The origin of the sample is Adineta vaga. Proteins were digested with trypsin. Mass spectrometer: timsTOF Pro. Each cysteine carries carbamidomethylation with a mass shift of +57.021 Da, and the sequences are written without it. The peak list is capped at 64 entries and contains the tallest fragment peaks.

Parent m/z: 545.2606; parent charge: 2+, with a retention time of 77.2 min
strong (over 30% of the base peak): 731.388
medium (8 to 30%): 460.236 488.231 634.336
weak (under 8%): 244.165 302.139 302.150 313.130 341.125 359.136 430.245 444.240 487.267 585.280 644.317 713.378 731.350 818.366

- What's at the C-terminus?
  Lysine, symbol K.

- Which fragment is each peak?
  244.17 = y2 +PK, 430.25 = y3 +W, 487.27 = y4 +G, 634.34 = y5 +F, 731.39 = y6 +P, 359.14 = b3 +DGW, 341.13 = b3-H2O, 302.15 = int PFG, 488.23 = int GWPF, 585.28 = int PFGWP

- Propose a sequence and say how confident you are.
  DGWPFGWPK
Confidence: confident

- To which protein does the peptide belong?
  Glutamine synthetase (EDS130_LOCUS8152, A0A813XD09, Adineta ricciae), residues 150 to 158 (not unique: other genes encoding it, 50).

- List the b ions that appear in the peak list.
  b3.

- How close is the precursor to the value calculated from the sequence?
  The mass error is -1.2 ppm, as the calculated m/z is 545.2613.

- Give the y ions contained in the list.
  y2, y3, y4, y5 and y6.